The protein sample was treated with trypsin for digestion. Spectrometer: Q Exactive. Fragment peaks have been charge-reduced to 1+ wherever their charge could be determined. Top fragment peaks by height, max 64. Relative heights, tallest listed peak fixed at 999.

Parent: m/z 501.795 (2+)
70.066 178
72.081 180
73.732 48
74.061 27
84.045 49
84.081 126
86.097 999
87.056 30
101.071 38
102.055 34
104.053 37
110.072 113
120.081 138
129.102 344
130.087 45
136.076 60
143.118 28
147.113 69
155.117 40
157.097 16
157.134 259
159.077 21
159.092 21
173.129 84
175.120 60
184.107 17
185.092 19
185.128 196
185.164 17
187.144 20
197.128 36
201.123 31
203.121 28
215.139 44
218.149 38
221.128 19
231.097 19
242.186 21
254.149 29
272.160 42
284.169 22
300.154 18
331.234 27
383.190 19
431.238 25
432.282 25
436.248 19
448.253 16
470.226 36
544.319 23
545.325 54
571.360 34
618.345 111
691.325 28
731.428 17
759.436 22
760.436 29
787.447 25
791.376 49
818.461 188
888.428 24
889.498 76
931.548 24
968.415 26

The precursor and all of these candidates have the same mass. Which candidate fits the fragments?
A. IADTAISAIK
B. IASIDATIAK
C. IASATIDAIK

B. Count the b and y ions that match: 6 for A, 10 for B and 7 for C.

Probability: 0.99
Marked peaks: 86.10 -> imm L/I; 129.10 -> y1-H2O; 157.13 -> a2; 185.13 -> b2; 818.46 -> y8; 84.08 -> imm K-NH3; 618.35 -> y6; 889.50 -> y9; 147.11 -> y1; 130.09 -> y1-NH3; 215.14 -> TI internal; 272.16 -> b3; 218.15 -> y2; 197.13 -> TI-H2O internal; 201.12 -> y2-NH3; 254.15 -> b3-H2O; 74.06 -> imm T; 331.23 -> y3; 432.28 -> y4; 159.08 -> AS internal; 187.14 -> TI-CO internal; 436.25 -> y9-H2O++; 300.15 -> IDA internal; 731.43 -> y7